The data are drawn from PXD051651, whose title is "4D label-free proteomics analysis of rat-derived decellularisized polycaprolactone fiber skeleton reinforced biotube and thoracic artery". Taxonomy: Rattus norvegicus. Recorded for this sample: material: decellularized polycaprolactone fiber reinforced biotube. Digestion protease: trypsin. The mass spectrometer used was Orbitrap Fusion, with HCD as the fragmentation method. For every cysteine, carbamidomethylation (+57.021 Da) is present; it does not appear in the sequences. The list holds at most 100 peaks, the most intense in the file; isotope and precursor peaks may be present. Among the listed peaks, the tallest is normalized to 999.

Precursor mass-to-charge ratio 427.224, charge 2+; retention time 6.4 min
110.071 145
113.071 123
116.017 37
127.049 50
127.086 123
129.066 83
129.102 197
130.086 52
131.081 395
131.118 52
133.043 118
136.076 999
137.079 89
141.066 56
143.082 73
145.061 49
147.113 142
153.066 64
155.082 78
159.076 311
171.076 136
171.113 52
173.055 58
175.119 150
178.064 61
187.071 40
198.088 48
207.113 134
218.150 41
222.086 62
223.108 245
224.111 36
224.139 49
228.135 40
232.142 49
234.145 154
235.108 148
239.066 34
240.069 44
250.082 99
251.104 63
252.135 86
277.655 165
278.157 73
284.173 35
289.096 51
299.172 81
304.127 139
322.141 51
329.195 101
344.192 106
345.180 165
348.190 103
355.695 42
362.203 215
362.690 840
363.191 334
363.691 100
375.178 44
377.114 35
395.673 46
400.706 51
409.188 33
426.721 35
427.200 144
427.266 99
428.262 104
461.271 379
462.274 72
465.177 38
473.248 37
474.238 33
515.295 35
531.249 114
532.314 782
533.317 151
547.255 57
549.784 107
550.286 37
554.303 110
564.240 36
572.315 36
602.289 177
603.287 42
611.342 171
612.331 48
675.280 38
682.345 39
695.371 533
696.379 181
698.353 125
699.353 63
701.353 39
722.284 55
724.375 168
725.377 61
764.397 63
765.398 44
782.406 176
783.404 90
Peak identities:
m/z 147.113: y1+
m/z 234.145: y2+
m/z 362.203: y3+
m/z 461.271: y4+
m/z 532.314: y5+
m/z 695.371: y6+
m/z 348.190: y6++
m/z 782.406: y7+
m/z 159.076: b2+
m/z 322.141: b3+
m/z 129.102: y1-H2O+
m/z 130.086: y1-NH3+
m/z 344.192: y3-H2O+
m/z 345.180: y3-NH3+
m/z 764.397: y7-H2O+
m/z 141.066: b2-H2O+
m/z 304.127: b3-H2O+
m/z 474.238: b5-H2O+
m/z 602.289: b6-H2O+
m/z 131.081: a2+
m/z 171.113: AV internal
m/z 207.113: YA-CO internal
m/z 223.108: SY-CO internal
m/z 228.135: VQ internal
m/z 235.108: YA internal
m/z 251.104: SY internal
m/z 299.172: AVQ internal
m/z 136.076: imm(Y)
m/z 137.079: imm(Y) 13C
m/z 224.111: SY-CO internal 13C
m/z 462.274: y4+ 13C
m/z 533.317: y5+ 13C
m/z 603.287: b6-H2O+ 13C
m/z 696.379: y6+ 13C
m/z 765.398: y7-H2O+ 13C
m/z 783.404: y7+ 13C
Ranking:
1. ASYAVQSK: 99%
Molecular formula: C37H60N10O13
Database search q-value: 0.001
Measured neutral mass: 852.433 Da
Order taken from the database: none